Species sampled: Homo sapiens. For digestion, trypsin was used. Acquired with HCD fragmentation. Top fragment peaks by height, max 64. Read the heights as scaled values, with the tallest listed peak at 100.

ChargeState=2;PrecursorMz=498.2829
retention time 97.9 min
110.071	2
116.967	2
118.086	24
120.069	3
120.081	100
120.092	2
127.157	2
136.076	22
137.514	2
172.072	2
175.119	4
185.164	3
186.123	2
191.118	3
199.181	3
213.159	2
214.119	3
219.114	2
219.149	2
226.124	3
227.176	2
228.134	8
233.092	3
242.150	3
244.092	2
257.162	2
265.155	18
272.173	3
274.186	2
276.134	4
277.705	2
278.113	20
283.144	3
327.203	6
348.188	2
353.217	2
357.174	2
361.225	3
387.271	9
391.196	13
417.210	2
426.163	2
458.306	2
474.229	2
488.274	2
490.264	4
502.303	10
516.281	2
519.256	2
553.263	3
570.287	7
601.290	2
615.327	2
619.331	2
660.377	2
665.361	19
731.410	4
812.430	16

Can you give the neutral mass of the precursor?
A neutral mass of 994.551 Da follows from (m/z − 1.00728) × 2.

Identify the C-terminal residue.
Valine (V).

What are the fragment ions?
118.086 is y1 +V, 265.155 is y2 +F, 278.113 is b2 +YN, 391.196 is b3 +L, 490.264 is b4 +V, 660.377 is b6 +LG, 731.410 is b7 +A, 185.164 is int(LV-CO), 191.118 is int(AF-CO), 213.159 is int(LV), 219.114 is int(AF), 228.134 is int(NL), 242.150 is int(LGA), 276.134 is int(GAF), 327.203 is int(NLV), 120.081 is imm. F, 136.076 is imm. Y

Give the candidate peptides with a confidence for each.
1. YNLVLGAFV: 0.98

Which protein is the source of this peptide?
Ficolin-2 (FCN2, Q15485), residues 219 to 227.

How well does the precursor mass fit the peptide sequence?
The calculated m/z is 498.2817, so the error is +2.5 ppm.

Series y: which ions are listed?
y1 and y2.